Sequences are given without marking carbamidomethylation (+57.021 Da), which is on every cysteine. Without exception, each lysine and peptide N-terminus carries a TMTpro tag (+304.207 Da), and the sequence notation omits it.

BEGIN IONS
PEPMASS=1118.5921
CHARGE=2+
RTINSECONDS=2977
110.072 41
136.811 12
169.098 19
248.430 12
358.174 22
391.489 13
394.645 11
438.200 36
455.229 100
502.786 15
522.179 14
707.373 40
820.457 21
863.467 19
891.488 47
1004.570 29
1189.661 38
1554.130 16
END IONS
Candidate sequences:
* WTDLALQGLHENVPPAGN (confidence 90%)
Mods: only the fixed ones | Formula: C94[13C]7H155N25[15N]2O30 | Matched intensity: 78% | Backbone bonds with an ion: 7 of 17 | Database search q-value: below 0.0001 | From protein: Anaphase-promoting complex subunit 13 (Anapc13, Q8R034) | Protein positions: 57-74 | Neutral mass: 2235.170 Da
Matched peaks: {"110.072": "immonium H", "169.098": "internal PA", "358.174": "y4", "438.200": "y5-NH3", "455.229": "y5", "707.373": "b3", "820.457": "b4", "891.488": "b5", "1004.570": "b6", "1189.661": "b8"}

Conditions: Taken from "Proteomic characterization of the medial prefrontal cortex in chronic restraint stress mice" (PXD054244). Species sampled: Mus musculus. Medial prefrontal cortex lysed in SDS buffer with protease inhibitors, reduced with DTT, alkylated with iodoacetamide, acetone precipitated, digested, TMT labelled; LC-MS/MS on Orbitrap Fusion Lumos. Conditions of this sample: material: medial prefrontal cortex. Proteins were proteolysed with trypsin. The spectra were recorded on Orbitrap Fusion Lumos.